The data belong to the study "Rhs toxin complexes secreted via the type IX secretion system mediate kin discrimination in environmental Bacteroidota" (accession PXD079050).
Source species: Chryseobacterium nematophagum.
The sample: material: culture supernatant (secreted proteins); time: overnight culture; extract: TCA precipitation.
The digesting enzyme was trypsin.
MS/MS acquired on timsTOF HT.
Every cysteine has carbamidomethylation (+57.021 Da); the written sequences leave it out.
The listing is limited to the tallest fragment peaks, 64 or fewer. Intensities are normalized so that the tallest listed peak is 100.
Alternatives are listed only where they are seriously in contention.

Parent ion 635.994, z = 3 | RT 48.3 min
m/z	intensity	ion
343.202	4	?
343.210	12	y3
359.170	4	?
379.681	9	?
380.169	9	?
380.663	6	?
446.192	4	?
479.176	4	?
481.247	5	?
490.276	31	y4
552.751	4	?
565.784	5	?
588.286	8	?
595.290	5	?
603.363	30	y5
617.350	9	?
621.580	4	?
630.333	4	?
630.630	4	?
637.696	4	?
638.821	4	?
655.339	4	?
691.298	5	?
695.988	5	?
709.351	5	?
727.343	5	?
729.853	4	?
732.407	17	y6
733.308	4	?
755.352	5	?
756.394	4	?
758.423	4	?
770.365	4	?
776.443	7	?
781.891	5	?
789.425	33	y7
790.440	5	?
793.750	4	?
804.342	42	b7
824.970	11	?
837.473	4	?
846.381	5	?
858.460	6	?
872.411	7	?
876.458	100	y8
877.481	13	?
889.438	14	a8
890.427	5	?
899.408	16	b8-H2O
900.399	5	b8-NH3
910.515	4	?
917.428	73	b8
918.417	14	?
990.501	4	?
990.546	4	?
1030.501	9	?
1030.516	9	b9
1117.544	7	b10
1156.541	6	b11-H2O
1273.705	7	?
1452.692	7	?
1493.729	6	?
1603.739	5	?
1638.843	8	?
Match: AYGHNFNLLSGEIFPAR (99%)
Modified residues: none | Explained intensity: 58% | Bond coverage: 8 of 16 | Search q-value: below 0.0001 | Protein: Fibrobacter succinogenes major paralogous domain-containing protein (D1632_06130, A0A3M7LB12) | Location: 601-617 | Taxon: Chryseobacterium nematophagum | Observed mass: 1904.960 Da